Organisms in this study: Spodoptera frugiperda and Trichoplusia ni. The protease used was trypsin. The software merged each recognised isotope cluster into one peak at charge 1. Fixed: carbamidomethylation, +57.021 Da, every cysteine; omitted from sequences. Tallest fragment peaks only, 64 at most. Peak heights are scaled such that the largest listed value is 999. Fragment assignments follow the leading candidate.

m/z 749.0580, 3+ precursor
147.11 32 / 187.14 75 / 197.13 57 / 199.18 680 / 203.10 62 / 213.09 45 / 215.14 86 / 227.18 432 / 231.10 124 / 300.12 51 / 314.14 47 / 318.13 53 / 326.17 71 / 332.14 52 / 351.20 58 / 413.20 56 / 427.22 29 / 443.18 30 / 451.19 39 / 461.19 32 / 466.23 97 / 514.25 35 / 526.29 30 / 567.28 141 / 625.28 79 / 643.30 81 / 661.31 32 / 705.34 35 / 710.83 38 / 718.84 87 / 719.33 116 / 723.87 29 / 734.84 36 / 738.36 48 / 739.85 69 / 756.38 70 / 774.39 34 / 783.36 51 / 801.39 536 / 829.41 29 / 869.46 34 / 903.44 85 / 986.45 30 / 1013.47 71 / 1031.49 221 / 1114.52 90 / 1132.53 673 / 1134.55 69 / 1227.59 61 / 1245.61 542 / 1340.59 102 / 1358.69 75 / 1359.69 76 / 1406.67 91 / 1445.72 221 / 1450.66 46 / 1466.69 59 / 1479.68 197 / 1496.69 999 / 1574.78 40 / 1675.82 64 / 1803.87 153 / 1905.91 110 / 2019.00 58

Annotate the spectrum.
147.11 = y(1) +K, 351.20 = y(3) +GF, 466.23 = y(4) +N[Deamidated], 567.28 = y(5) +T, 801.39 = y(7) +PH, 1031.49 = y(9) +ET, 1132.53 = y(10) +T, 1245.61 = y(11) +L, 1358.69 = y(12) +L, 1445.72 = y(13) +S, 1574.78 = y(14) +E, 1675.82 = y(15) +T, 1905.91 = y(17) +TE, 2019.00 = y(18) +I, 227.18 = b(2) +LI, 1013.47 = y(9)-H2O, 1114.52 = y(10)-H2O, 1227.59 = y(11)-H2O, 829.41 = y(15)-H2O++, 869.46 = b(8)-H2O, 199.18 = a(2), 187.14 = IT-CO internal, 197.13 = IT-H2O internal, 203.10 = TE-CO internal, 213.09 = TE-H2O internal, 215.14 = IT internal, 231.10 = TE internal, 300.12 = TES-H2O internal, 314.14 = TET-H2O internal, 318.13 = TES internal, 332.14 = TET internal, 451.19 = PHTN[Deamidated] internal, 461.19 = TETE internal, 1359.69 = y(12) M+1

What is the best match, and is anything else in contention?
LIITETESLLTETPHTN[Deamidated]GFK - confident, 99%

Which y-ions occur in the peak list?
y1, y3, y4, y5, y7, y9, y10, y11, y12, y13, y14, y15, y17 and y18.

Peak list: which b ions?
b2.

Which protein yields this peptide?
Nesprin-1-like isoform X1 (LOC113497210, A0A7E5VVT2, Trichoplusia ni), residues 12580 to 12599.